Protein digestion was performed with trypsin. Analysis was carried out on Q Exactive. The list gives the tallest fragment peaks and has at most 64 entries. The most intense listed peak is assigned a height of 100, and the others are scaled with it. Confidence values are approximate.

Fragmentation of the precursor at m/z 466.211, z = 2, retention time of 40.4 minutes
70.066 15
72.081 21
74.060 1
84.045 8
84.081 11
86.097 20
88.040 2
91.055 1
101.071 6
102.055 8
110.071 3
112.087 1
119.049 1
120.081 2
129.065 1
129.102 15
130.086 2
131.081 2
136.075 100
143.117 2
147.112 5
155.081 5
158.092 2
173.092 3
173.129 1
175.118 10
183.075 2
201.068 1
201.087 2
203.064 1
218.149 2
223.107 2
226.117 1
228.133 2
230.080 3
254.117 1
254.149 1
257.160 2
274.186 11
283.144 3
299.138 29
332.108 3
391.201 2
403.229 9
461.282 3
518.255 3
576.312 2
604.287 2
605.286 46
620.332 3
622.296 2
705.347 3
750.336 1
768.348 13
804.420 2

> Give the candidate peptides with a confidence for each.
{"YYSDEVR": 0.99}

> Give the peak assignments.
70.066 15 unknown
72.081 21 V immonium
74.060 1 unknown
84.045 8 E-H2O immonium
84.081 11 unknown
86.097 20 unknown
88.040 2 D immonium
91.055 1 unknown
101.071 6 unknown
102.055 8 E immonium
110.071 3 unknown
112.087 1 R-NH3 immonium
119.049 1 unknown
120.081 2 unknown
129.065 1 unknown
129.102 15 unknown
130.086 2 unknown
131.081 2 unknown
136.075 100 Y immonium
143.117 2 unknown
147.112 5 unknown
155.081 5 unknown
158.092 2 y1-NH3
173.092 3 unknown
173.129 1 unknown
175.118 10 y1
183.075 2 unknown
201.068 1 unknown
201.087 2 unknown
203.064 1 internal SD
218.149 2 unknown
223.107 2 unknown
226.117 1 unknown
228.133 2 unknown
230.080 3 unknown
254.117 1 unknown
254.149 1 unknown
257.160 2 y2-NH3
274.186 11 y2
283.144 3 unknown
299.138 29 a2
332.108 3 internal SDE
391.201 2 unknown
403.229 9 y3
461.282 3 unknown
518.255 3 y4
576.312 2 unknown
604.287 2 unknown
605.286 46 y5
620.332 3 unknown
622.296 2 unknown
705.347 3 unknown
750.336 1 y6-H2O
768.348 13 y6
804.420 2 unknown